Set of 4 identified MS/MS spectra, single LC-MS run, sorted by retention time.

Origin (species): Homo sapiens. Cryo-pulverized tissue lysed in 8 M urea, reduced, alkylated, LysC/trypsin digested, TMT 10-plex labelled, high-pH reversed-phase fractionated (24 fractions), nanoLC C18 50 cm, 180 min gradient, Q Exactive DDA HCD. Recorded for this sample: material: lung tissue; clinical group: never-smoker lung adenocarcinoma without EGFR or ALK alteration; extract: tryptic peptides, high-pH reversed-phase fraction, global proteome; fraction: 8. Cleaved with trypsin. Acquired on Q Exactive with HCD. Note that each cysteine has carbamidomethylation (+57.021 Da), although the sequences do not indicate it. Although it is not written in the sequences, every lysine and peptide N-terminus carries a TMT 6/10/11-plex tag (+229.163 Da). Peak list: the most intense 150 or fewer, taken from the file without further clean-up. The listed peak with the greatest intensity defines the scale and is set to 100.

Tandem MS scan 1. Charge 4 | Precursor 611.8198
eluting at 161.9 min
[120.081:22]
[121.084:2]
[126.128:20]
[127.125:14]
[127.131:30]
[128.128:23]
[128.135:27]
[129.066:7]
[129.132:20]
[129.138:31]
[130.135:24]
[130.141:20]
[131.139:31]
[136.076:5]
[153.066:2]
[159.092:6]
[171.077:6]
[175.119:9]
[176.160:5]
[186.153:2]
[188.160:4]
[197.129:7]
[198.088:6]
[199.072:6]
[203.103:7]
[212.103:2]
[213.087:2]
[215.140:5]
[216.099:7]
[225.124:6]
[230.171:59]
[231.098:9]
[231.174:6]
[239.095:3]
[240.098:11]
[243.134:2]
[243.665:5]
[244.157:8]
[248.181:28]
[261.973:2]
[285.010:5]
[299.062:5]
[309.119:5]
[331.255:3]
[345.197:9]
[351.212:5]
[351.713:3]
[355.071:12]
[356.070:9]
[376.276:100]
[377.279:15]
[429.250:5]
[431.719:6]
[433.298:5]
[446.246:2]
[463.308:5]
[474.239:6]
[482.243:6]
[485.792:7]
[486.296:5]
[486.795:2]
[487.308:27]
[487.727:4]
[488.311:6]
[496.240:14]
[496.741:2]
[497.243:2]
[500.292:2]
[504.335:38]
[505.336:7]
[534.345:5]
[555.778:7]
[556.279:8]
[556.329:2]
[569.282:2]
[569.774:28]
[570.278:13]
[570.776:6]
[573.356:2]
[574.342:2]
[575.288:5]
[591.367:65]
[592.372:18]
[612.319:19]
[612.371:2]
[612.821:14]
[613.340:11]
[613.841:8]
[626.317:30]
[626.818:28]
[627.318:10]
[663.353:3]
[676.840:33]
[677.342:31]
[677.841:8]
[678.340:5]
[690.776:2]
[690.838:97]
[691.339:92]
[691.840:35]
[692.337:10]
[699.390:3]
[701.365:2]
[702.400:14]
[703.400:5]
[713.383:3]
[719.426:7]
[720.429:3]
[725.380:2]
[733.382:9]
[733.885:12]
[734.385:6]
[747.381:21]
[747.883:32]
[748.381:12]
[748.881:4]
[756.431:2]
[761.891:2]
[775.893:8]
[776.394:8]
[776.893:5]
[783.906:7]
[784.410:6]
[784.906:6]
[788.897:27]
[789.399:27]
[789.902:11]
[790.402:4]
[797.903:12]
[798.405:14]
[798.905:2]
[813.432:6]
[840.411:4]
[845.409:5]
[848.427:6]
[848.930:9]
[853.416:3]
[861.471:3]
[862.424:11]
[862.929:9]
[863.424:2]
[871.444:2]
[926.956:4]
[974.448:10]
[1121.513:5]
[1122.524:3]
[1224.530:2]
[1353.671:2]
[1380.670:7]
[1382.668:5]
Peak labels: 120.081 -> imm(F), 121.084 -> imm(F)+i, 126.128 -> tag reporter, 127.125 -> tag reporter, 127.131 -> tag reporter, 128.128 -> tag reporter, 128.135 -> tag reporter, 129.132 -> tag reporter, 129.138 -> tag reporter, 130.135 -> tag reporter, 130.141 -> tag reporter, 131.139 -> tag reporter, 197.129 -> int. LT-H2O, 198.088 -> int. QS-H2O, 203.103 -> int. ET-CO, 213.087 -> int. ET-H2O, 215.140 -> int. LT, 216.099 -> int. QS, 225.124 -> int. LE-H2O, 230.171 -> intact tag, 231.098 -> int. ET, 231.174 -> intact tag+i, 243.134 -> int. LE, 244.157 -> y2-NH3²⁺, 345.197 -> b1, 351.212 -> y4-H2O²⁺, 351.713 -> y4-H2O²⁺+i, 376.276 -> y1, 377.279 -> y1+i, 431.719 -> b5²⁺, 446.246 -> a2, 474.239 -> b2, 487.308 -> y2-NH3, 487.727 -> b6-NH3²⁺, 488.311 -> y2-NH3+i, 496.240 -> b6²⁺, 496.741 -> b6²⁺+i, 497.243 -> b6²⁺+2i, 504.335 -> y2, 505.336 -> y2+i, 569.774 -> b7²⁺, 570.278 -> b7²⁺+i, 570.776 -> b7²⁺+2i, 573.356 -> y3-H2O, 574.342 -> y3-NH3, 575.288 -> b3, 591.367 -> y3, 592.372 -> y3+i, 626.317 -> b8²⁺, 626.818 -> b8²⁺+i, 627.318 -> b8²⁺+2i, 690.838 -> b9²⁺, 691.339 -> b9²⁺+i, 691.840 -> b9²⁺+2i, 692.337 -> b9²⁺+3i, 702.400 -> y4-NH3, 703.400 -> y4-NH3+i, 719.426 -> y4, 720.429 -> y4+i, 747.381 -> b10²⁺, 747.883 -> b10²⁺+i, 748.381 -> b10²⁺+2i, 748.881 -> b10²⁺+3i, 788.897 -> b11-H2O²⁺, 789.399 -> b11-H2O²⁺+i, 789.902 -> b11-H2O²⁺+2i, 790.402 -> b11-H2O²⁺+3i, 797.903 -> b11²⁺, 798.405 -> b11²⁺+i, 798.905 -> b11²⁺+2i, 845.409 -> b5-NH3, 853.416 -> b12-H2O²⁺, 862.424 -> b5, 863.424 -> b5+i, 974.448 -> b6-NH3, 1121.513 -> b7-NH3, 1122.524 -> b7-NH3+i, 1380.670 -> b9
Best match: DETMREFLELTEQSQK as its M+2 isotope
Confidence: high
Share of listed intensity explained: 74% | Bond coverage: 14 of 15 | Observed mass: 2443.250 Da (M+2 peak)

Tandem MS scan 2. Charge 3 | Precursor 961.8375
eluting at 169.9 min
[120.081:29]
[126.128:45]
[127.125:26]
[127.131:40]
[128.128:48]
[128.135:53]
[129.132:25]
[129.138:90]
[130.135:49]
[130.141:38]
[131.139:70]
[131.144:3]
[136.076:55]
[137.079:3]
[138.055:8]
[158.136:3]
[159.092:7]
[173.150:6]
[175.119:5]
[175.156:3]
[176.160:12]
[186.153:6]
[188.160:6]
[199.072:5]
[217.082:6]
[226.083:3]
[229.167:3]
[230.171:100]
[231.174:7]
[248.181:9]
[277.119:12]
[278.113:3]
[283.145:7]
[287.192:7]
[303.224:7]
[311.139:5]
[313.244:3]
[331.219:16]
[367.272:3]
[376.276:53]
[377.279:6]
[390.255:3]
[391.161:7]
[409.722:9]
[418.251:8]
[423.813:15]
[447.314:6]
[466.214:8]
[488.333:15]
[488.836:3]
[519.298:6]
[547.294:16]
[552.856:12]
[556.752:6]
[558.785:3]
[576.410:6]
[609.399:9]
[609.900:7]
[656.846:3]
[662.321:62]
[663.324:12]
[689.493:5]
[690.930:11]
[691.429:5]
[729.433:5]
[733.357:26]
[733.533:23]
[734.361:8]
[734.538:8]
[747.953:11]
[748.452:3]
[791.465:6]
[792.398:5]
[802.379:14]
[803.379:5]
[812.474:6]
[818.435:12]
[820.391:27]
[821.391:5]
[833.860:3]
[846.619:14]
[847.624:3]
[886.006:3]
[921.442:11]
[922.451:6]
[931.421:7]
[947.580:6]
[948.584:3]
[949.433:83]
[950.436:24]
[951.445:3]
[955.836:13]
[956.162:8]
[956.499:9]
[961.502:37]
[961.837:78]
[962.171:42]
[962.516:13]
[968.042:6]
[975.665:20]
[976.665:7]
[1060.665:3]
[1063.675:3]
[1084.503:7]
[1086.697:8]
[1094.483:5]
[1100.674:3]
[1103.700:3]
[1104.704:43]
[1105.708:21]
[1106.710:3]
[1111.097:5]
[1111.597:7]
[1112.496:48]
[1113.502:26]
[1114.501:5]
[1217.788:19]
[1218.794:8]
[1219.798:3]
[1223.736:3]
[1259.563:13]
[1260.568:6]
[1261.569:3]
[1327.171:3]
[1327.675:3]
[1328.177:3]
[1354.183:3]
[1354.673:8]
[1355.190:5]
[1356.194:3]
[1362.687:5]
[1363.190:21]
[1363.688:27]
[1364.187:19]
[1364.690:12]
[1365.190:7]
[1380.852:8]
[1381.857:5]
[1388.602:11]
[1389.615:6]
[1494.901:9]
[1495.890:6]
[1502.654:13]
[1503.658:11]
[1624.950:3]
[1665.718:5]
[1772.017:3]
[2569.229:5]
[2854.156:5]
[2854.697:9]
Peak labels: 120.081 -> imm(F), 126.128 -> tag reporter, 127.125 -> tag reporter, 127.131 -> tag reporter, 128.128 -> tag reporter, 128.135 -> tag reporter, 129.132 -> tag reporter, 129.138 -> tag reporter, 130.135 -> tag reporter, 130.141 -> tag reporter, 131.139 -> tag reporter, 131.144 -> tag reporter, 136.076 -> imm(Y), 137.079 -> imm(Y)+i, 199.072 -> int. SE-H2O, 217.082 -> int. SE, 230.171 -> intact tag, 231.174 -> intact tag+i, 277.119 -> int. FE, 278.113 -> int. NY, 283.145 -> int. YF-CO, 303.224 -> a1, 311.139 -> int. YF, 331.219 -> b1, 367.272 -> y2²⁺, 376.276 -> y1, 377.279 -> y1+i, 390.255 -> a2, 391.161 -> int. FEN, 418.251 -> b2, 423.813 -> y3²⁺, 488.333 -> y4²⁺, 488.836 -> y4²⁺+i, 519.298 -> a3, 547.294 -> b3, 552.856 -> y5²⁺, 609.399 -> y6²⁺, 609.900 -> y6²⁺+i, 662.321 -> b4, 663.324 -> b4+i, 690.930 -> y7²⁺, 691.429 -> y7²⁺+i, 729.433 -> int. EELK, 733.357 -> b5, 733.533 -> y2, 734.361 -> b5+i, 734.538 -> y2+i, 747.953 -> y8²⁺, 748.452 -> y8²⁺+i, 792.398 -> a6, 802.379 -> b6-H2O, 803.379 -> b6-H2O+i, 812.474 -> y9²⁺, 820.391 -> b6, 821.391 -> b6+i, 846.619 -> y3, 847.624 -> y3+i, 886.006 -> y10²⁺, 921.442 -> a7, 922.451 -> a7+i, 931.421 -> b7-H2O, 949.433 -> b7, 950.436 -> b7+i, 951.445 -> b7+2i, 955.836 -> p-NH3³⁺, 956.162 -> p-NH3³⁺+i, 956.499 -> p-NH3³⁺+2i, 961.502 -> p³⁺, 961.837 -> p³⁺+i, 962.171 -> p³⁺+2i, 975.665 -> y4, 976.665 -> y4+i, 1084.503 -> a8, 1086.697 -> y5-H2O, 1094.483 -> b8-H2O, 1104.704 -> y5, 1105.708 -> y5+i, 1106.710 -> y5+2i, 1111.097 -> y14²⁺, 1111.597 -> y14²⁺+i, 1112.496 -> b8, 1113.502 -> b8+i, 1114.501 -> b8+2i, 1217.788 -> y6, 1218.794 -> y6+i, 1219.798 -> y6+2i, 1259.563 -> b9, 1260.568 -> b9+i, 1261.569 -> b9+2i, 1380.852 -> y7, 1381.857 -> y7+i, 1388.602 -> b10, 1389.615 -> b10+i, 1494.901 -> y8, 1502.654 -> b11, 1503.658 -> b11+i, 1665.718 -> b12
Best match: TSEDASEYFENYIEELKK as its M+1 isotope
Confidence: high
Share of listed intensity explained: 84% | Bond coverage: 17 of 17 | Observed mass: 2882.491 Da (M+1 peak)

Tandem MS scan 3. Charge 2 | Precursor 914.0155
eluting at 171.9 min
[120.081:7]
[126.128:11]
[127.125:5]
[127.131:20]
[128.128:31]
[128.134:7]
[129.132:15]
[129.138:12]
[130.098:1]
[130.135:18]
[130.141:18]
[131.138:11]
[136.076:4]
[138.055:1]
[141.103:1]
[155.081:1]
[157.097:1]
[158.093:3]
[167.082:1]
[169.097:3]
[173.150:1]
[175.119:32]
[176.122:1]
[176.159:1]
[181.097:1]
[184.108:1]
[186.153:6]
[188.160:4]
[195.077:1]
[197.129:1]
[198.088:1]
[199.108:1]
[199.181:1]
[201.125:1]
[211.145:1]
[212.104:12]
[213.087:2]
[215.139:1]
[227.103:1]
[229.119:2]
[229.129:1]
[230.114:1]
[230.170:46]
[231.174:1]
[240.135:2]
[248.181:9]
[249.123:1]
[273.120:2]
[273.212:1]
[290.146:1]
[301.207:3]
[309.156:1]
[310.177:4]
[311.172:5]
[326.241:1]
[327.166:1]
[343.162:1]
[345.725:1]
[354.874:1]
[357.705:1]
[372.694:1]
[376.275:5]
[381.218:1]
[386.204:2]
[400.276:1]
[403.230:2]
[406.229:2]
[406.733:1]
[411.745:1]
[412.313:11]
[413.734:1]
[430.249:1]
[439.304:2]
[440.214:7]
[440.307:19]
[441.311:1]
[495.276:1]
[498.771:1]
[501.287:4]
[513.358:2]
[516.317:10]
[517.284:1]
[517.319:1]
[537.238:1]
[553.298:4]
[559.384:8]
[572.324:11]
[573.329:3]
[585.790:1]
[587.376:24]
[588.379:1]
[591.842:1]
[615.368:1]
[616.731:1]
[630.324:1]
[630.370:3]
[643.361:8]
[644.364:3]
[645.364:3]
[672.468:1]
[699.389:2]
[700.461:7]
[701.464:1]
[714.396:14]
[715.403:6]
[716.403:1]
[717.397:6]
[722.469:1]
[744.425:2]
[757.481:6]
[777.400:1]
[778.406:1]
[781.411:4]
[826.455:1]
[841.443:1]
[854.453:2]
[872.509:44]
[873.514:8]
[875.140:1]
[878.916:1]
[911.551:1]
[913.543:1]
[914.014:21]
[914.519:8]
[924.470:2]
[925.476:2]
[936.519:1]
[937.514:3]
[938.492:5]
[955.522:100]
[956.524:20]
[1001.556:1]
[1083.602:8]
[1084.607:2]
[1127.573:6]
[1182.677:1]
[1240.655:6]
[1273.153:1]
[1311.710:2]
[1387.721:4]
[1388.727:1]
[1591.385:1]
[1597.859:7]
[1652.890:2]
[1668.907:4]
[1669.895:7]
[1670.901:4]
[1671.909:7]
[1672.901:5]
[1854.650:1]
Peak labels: 120.081 -> imm(F), 126.128 -> tag reporter, 127.125 -> tag reporter, 127.131 -> tag reporter, 128.128 -> tag reporter, 128.134 -> tag reporter, 129.132 -> tag reporter, 129.138 -> tag reporter, 130.135 -> tag reporter, 130.141 -> tag reporter, 131.138 -> tag reporter, 158.093 -> y1-NH3, 175.119 -> y1, 176.122 -> y1+i, 184.108 -> int. PN-CO, 201.125 -> int. VE-CO, 212.104 -> int. PN, 213.087 -> int. DP, 229.119 -> int. VE, 230.170 -> intact tag, 231.174 -> intact tag+i, 273.120 -> y2-NH3, 290.146 -> y2, 311.172 -> int. PNV, 343.162 -> int. NVE, 386.204 -> y3-NH3, 403.230 -> y3, 412.313 -> a2, 440.214 -> int. PNVE, 440.307 -> b2, 441.311 -> b2+i, 516.317 -> y4, 517.319 -> y4+i, 553.298 -> int. PNVEL, 559.384 -> a3, 587.376 -> b3, 588.379 -> b3+i, 672.468 -> a4, 700.461 -> b4, 701.464 -> b4+i, 744.425 -> y6, 757.481 -> b5, 841.443 -> y7-NH3, 872.509 -> b6, 873.514 -> b6+i, 914.014 -> p²⁺, 914.519 -> p²⁺+i, 937.514 -> y8-H2O, 938.492 -> y8-NH3, 955.522 -> y8, 956.524 -> y8+i, 1083.602 -> b8, 1084.607 -> b8+i, 1127.573 -> y10, 1182.677 -> b9, 1240.655 -> y11, 1311.710 -> b10, 1387.721 -> y12, 1388.727 -> y12+i
Best match: PLFLGDPNVELLDR
Confidence: high
Error: +1.3 ppm | Share of listed intensity explained: 74% | Bond coverage: 11 of 13 | Observed mass: 1826.016 Da

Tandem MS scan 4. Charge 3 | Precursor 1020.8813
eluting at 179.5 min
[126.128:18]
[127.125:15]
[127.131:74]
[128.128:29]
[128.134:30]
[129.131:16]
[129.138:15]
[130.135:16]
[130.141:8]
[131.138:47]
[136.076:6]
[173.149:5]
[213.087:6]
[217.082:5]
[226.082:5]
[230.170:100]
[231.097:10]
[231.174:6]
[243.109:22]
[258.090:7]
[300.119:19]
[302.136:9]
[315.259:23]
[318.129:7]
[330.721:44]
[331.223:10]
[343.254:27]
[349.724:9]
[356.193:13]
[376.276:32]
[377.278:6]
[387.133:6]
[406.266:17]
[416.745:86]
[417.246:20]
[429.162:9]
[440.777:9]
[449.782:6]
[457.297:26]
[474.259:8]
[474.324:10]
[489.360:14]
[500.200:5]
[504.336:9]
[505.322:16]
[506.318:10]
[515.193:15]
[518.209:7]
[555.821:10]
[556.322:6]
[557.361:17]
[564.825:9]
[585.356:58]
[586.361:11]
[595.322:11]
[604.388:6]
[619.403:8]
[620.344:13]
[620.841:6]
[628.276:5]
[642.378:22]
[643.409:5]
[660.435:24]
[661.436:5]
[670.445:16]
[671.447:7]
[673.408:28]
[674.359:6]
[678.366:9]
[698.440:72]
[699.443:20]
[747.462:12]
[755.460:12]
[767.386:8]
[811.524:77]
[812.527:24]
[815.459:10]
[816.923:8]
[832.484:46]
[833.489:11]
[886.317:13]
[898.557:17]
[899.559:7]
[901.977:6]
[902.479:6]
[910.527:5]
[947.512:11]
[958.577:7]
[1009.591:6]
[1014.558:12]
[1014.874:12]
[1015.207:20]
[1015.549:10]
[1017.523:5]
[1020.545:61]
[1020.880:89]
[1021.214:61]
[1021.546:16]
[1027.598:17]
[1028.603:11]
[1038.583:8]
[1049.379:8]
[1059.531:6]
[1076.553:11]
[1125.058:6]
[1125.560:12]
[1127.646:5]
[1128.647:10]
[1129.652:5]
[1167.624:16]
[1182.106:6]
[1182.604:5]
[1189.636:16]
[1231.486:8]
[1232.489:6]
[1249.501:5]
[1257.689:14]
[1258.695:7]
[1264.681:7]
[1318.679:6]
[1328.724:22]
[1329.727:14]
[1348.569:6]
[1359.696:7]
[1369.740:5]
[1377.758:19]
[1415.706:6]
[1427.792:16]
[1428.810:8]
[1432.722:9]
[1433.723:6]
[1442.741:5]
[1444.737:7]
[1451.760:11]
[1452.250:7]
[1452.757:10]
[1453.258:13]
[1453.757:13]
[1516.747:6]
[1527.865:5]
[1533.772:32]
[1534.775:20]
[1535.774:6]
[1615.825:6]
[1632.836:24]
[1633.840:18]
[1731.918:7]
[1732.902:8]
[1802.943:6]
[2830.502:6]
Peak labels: 126.128 -> tag reporter, 127.125 -> tag reporter, 127.131 -> tag reporter, 128.128 -> tag reporter, 128.134 -> tag reporter, 129.131 -> tag reporter, 129.138 -> tag reporter, 130.135 -> tag reporter, 130.141 -> tag reporter, 131.138 -> tag reporter, 213.087 -> int. ET-H2O, 217.082 -> int. SE, 230.170 -> intact tag, 231.097 -> int. ET, 231.174 -> intact tag+i, 243.109 -> int. NQ, 300.119 -> int. SET-H2O, 302.136 -> int. TEA, 315.259 -> a1, 318.129 -> int. SET, 330.721 -> y3²⁺, 331.223 -> y3²⁺+i, 343.254 -> b1, 356.193 -> int. NQL, 376.276 -> y1, 377.278 -> y1+i, 416.745 -> y5²⁺, 417.246 -> y5²⁺+i, 457.297 -> b2, 474.259 -> y6²⁺, 504.336 -> y2, 557.361 -> a3, 585.356 -> b3, 586.361 -> b3+i, 595.322 -> y8²⁺, 643.409 -> y3-NH3, 660.435 -> y3, 661.436 -> y3+i, 670.445 -> a4, 671.447 -> a4+i, 698.440 -> b4, 699.443 -> b4+i, 767.386 -> y11²⁺, 811.524 -> b5, 812.527 -> b5+i, 815.459 -> y5-NH3, 816.923 -> y12²⁺, 832.484 -> y5, 833.489 -> y5+i, 898.557 -> b6, 899.559 -> b6+i, 901.977 -> y14²⁺, 902.479 -> y14²⁺+i, 947.512 -> y6, 1009.591 -> b7-H2O, 1014.874 -> p-NH3³⁺, 1015.207 -> p-NH3³⁺+i, 1015.549 -> p-NH3³⁺+2i, 1020.545 -> p³⁺, 1020.880 -> p³⁺+i, 1021.214 -> p³⁺+2i, 1021.546 -> p³⁺+3i, 1027.598 -> b7, 1028.603 -> b7+i, 1059.531 -> y7-NH3, 1076.553 -> y7, 1125.058 -> y18²⁺, 1125.560 -> y18²⁺+i, 1128.647 -> b8, 1129.652 -> b8+i, 1189.636 -> y8, 1257.689 -> b9, 1258.695 -> b9+i, 1318.679 -> y9, 1328.724 -> b10, 1329.727 -> b10+i, 1415.706 -> y10-NH3, 1427.792 -> b11, 1432.722 -> y10, 1433.723 -> y10+i, 1516.747 -> y11-NH3, 1533.772 -> y11, 1534.775 -> y11+i, 1535.774 -> y11+2i, 1615.825 -> y12-NH3, 1632.836 -> y12, 1633.840 -> y12+i, 1731.918 -> y13, 1802.943 -> y14
Best match: INQLISETEAVVTNELEDGDRQK as its M+1 isotope
Confidence: high
Share of listed intensity explained: 77% | Bond coverage: 21 of 22 | Observed mass: 3059.622 Da (M+1 peak)